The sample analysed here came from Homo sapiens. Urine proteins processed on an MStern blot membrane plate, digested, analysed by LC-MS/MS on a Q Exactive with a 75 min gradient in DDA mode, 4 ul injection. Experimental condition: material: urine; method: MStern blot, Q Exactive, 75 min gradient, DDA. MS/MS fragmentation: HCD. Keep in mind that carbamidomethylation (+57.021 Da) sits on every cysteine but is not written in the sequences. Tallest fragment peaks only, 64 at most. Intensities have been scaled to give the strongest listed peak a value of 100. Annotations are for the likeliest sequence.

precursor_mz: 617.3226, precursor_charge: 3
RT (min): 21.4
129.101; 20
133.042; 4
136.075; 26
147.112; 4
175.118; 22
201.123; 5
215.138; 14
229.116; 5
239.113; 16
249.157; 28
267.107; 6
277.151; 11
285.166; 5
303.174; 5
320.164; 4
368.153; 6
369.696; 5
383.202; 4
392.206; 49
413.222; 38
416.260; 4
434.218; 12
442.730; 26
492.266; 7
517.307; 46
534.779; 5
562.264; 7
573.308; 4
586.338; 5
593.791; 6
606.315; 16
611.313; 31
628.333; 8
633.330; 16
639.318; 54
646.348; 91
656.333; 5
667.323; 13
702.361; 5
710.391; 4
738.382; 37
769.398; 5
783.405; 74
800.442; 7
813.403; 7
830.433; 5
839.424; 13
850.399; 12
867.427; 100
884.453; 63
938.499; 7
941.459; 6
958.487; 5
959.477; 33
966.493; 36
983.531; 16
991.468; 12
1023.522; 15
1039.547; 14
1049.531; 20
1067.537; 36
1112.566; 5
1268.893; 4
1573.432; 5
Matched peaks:
175.118,y1+
201.123,VT internal
215.138,TL internal
229.116,EV internal
239.113,TH internal
267.107,HE internal
285.166,b2+
303.174,y2+
320.164,b5++
368.153,THE internal
369.696,b6++
383.202,y6-H2O++
392.206,y6++
413.222,b3+
416.260,y3+
434.218,b7++
442.730,y7++
492.266,y8++
517.307,y4+
593.791,b10-H2O++
606.315,y10++
611.313,precursor-H2O+++
628.333,y5-H2O+
639.318,b5+
646.348,y5+
667.323,b11++
710.391,a6+
738.382,b6+
783.405,y6+
850.399,b7-NH3+
867.427,b7+
884.453,y7+
938.499,a8+
966.493,b8+
983.531,y8+
1039.547,a9+
1049.531,b9-H2O+
1067.537,b9+
1112.566,y9+
Potential peptides:
* RQQPEVEVTHETLQR, near certain
Elemental formula: C77H128N26O27
Theoretical neutral mass: 1848.9442 Da
Precursor mass error: +0.9 ppm
Backbone bonds with an ion: 12 of 14
Protein: Periplakin (PPL, O60437)
Neutral mass: 1848.946 Da
Stretches of unproven order: R1-Q2, P4-E5